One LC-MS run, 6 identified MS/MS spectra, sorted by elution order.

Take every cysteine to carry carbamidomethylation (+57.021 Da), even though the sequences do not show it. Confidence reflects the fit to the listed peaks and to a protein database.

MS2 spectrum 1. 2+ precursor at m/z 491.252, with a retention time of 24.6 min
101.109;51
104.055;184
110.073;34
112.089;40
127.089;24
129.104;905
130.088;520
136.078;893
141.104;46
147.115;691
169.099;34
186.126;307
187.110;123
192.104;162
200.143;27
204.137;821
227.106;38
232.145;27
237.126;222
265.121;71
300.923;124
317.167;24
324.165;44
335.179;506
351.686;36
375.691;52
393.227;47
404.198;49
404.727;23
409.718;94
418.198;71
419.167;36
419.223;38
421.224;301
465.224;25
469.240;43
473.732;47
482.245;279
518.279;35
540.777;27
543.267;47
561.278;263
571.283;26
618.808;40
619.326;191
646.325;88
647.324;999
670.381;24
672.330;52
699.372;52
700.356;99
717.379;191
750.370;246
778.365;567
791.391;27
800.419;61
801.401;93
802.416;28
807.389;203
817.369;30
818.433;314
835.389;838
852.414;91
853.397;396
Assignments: 147.115 [y1 +K]; 204.137 [y2 +G]; 335.179 [y3 +M]; 561.278 [y5 +PE]; 717.379 [y6 +R]; 818.433 [y7 +T]; 409.718 [y7 2+]; 265.121 [b2 +YT]; 421.224 [b3 +R]; 518.279 [b4 +P]; 647.324 [b5 +E]; 324.165 [b5 2+]; 778.365 [b6 +M]; 835.389 [b7 +G]; 418.198 [b7 2+]; 129.104 [y1-H2O]; 130.088 [y1-NH3]; 186.126 [y2-H2O]; 187.110 [y2-NH3]; 317.167 [y3-H2O]; 543.267 [y5-H2O]; 699.372 [y6-H2O]; 700.356 [y6-NH3]; 800.419 [y7-H2O]; 801.401 [y7-NH3]; 404.198 [b3-NH3]; 817.369 [b7-H2O]; 237.126 [a2]; 393.227 [a3]; 619.326 [a5]; 750.370 [a6]; 807.389 [a7]; 482.245 [precursor-H2O 2+]; 227.106 [internal-PE]; 101.109 [immonium K]; 104.055 [immonium M]; 112.089 [immonium R-NH3]; 136.078 [immonium Y]
Interpretation: YTRPEMGK
Estimated confidence: confident, 99%
Also possible: -
Modified residues: none; Molecular formula: C42H68N12O13S

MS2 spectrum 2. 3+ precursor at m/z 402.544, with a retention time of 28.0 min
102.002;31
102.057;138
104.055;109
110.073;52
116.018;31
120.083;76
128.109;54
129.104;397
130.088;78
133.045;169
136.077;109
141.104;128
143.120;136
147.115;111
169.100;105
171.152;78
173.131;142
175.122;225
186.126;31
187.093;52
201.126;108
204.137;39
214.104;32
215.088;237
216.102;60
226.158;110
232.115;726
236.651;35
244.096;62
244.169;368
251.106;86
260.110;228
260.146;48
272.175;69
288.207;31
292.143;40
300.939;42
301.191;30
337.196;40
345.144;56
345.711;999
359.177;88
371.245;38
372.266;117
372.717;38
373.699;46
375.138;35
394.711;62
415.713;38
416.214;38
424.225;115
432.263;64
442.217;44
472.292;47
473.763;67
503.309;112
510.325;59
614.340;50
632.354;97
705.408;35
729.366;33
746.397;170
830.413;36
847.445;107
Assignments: 147.115 [y1 +K]; 244.169 [y2 +P]; 372.266 [y3 +K]; 503.309 [y4 +M]; 632.354 [y5 +E]; 746.397 [y6 +N]; 373.699 [y6 2+]; 847.445 [y7 +T]; 424.225 [y7 2+]; 473.763 [y8 2+ +V]; 260.110 [b2 +CV]; 359.177 [b3 +V]; 129.104 [y1-H2O]; 130.088 [y1-NH3]; 226.158 [y2-H2O]; 614.340 [y5-H2O]; 729.366 [y6-NH3]; 830.413 [y7-NH3]; 415.713 [y7-NH3 2+]; 442.217 [b4-H2O]; 133.045 [a1]; 232.115 [a2]; 173.131 [internal-VT-CO]; 201.126 [internal-VT]; 216.102 [internal-TN]; 244.096 [internal-NE]; 260.146 [internal-MK]; 345.144 [internal-TNE]; 375.138 [internal-NEM]; 102.057 [immonium E]; 104.055 [immonium M]; 416.214 [y7-NH3 2+ 13C]
Interpretation: CVVTNEMKPK
Estimated confidence: confident, 99%
Also possible: -
Modified residues: only the fixed ones; Molecular formula: C50H88N14O16S2

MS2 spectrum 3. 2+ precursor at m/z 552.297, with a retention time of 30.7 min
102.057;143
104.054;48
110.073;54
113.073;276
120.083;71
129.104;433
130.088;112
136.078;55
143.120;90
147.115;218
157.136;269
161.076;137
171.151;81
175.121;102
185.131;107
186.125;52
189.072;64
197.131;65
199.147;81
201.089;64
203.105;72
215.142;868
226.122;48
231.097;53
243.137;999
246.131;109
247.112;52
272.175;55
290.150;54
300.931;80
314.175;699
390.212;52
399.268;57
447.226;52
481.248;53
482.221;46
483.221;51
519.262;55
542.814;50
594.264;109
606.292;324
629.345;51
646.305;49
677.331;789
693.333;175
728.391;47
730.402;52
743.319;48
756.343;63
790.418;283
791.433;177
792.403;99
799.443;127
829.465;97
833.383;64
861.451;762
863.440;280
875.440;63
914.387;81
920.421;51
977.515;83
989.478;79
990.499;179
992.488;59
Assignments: 175.121 [y1 +R]; 390.212 [y3 +NT]; 519.262 [y4 +E]; 606.292 [y5 +S]; 677.331 [y6 +A]; 790.418 [y7 +I]; 861.451 [y8 +A]; 990.499 [y9 +E]; 243.137 [b2 +IE]; 314.175 [b3 +A]; 215.142 [a2]; 157.136 [internal-AI-CO]; 185.131 [internal-AI]; 201.089 [internal-EA]; 102.057 [immonium E]
Interpretation: IEAIASENTR
Estimated confidence: confident, 99%
Also possible: -
Modified residues: none; Molecular formula: C45H78N14O18; Protein match: PadR family transcriptional regulator (CKN69_11015, A0A7Z8CZA1); Protein's organism: Carnobacterium divergens
Probable co-eluting peptide: LEAVVM(+15.99)NEGK (2+, m/z 553.29): 147.115 [y1]; 447.226 [y4]; 594.264 [y5]; 693.333 [y6]; 792.403 [y7]; 863.440 [y8]; 992.488 [y9]

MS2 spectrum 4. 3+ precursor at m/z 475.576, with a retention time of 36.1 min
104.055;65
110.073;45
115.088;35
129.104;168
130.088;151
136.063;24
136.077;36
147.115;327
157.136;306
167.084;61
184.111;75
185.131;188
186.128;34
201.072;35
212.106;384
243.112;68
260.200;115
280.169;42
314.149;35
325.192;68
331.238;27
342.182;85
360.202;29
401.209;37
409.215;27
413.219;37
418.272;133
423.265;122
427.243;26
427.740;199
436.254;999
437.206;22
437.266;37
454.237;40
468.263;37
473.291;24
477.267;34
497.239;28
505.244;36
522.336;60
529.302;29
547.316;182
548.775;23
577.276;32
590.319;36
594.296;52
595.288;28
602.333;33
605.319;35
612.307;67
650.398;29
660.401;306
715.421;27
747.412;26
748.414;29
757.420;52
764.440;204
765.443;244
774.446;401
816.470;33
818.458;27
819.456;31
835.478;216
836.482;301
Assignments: 360.202 [y3 +GQR]; 473.291 [y4 +I]; 602.333 [y5 +E]; 715.421 [y6 +I]; 816.470 [y7 +T]; 477.267 [y8 2+ +H]; 590.319 [y10 2+ +PE]; 468.263 [y8-H2O 2+]; 104.055 [immonium M]; 110.073 [immonium H]
Interpretation: MNPEHTIEIGQR
Estimated confidence: probable, 90%
Also possible: -
Modified residues: none; Molecular formula: C59H97N19O20S

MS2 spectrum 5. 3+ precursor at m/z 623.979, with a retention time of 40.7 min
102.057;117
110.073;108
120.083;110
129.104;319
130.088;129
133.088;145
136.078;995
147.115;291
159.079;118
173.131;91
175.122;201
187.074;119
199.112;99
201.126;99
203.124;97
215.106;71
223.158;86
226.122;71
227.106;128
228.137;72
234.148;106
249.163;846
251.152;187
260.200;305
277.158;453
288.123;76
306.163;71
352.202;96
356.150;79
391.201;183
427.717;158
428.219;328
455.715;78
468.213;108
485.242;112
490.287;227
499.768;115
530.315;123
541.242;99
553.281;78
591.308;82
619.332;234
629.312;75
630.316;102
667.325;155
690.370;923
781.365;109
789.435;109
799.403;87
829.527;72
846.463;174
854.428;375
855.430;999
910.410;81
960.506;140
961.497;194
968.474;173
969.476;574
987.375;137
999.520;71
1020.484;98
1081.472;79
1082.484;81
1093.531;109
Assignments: 175.122 [y1 +R]; 306.163 [y2 +M]; 490.287 [y4 +AI]; 619.332 [y5 +E]; 690.370 [y6 +A]; 789.435 [y7 +V]; 846.463 [y8 +G]; 960.506 [y9 +N]; 251.152 [b2 +HL]; 352.202 [b3 +T]; 553.281 [b5 +SN]; 667.325 [b6 +N]; 781.365 [b7 +N]; 910.410 [b8 +E]; 455.715 [b8 2+]; 1081.472 [b10 +NG]; 541.242 [b10 2+]; 223.158 [a2]; 228.137 [internal-GVA]; 102.057 [immonium E]; 110.073 [immonium H]; 1082.484 [b10 13C]
Interpretation: HLTSNNNENGVAEAIMR
Estimated confidence: confident, 99%
Also possible: -
Modified residues: none; Molecular formula: C75H124N26O28S; Protein match: Cof-type HAD-IIB family hydrolase (CKN69_07005, A0A2R8A337); Protein's organism: Carnobacterium divergens
Probable co-eluting peptide: YLNPQQYYR (2+, m/z 622.81): 277.158 [b2]; 391.201 [b3]; 629.312 [y4]; 854.428 [y6]; 968.474 [y7]

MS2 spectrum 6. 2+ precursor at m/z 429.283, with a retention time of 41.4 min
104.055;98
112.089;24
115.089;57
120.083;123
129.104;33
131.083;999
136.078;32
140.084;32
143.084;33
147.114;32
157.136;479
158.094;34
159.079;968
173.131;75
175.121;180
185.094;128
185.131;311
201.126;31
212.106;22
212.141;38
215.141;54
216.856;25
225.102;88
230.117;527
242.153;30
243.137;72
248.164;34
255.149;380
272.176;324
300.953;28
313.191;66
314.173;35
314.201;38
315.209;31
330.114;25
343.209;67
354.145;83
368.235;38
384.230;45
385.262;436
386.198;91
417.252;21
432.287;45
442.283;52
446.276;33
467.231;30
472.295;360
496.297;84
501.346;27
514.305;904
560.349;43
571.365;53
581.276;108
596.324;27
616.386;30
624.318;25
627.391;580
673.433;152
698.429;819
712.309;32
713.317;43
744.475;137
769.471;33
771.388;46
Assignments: 147.114 [y1 +K]; 248.164 [y2 +T]; 432.287 [y4 +AI]; 560.349 [y5 +Q]; 673.433 [y6 +L]; 744.475 [y7 +A]; 185.131 [b2 +IA]; 129.104 [y1-H2O]; 157.136 [a2]
Interpretation: IALQAITK
Estimated confidence: probable, 90%
Also possible: -
Modified residues: none; Molecular formula: C39H72N10O11; Protein match: AIPR family protein (MX635_10180, A0AAW8RAR8); Protein's organism: Carnobacterium divergens
Probable co-eluting peptide: SHEINMVSIPR (3+, m/z 428.23): 175.121 [y1]; 225.102 [b2]; 272.176 [y2]; 354.145 [b3]; 385.262 [y3]; 467.231 [b4]; 472.295 [y4]; 571.365 [y5]; 581.276 [b5]

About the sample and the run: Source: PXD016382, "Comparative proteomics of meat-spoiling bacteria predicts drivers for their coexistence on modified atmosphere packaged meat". The sample: material: bacterial cells; medium: meat simulation medium; time: exponential growth phase. Enzyme used for proteolysis: trypsin. The measurements used Q Exactive HF-X as the mass spectrometer and HCD for fragmentation.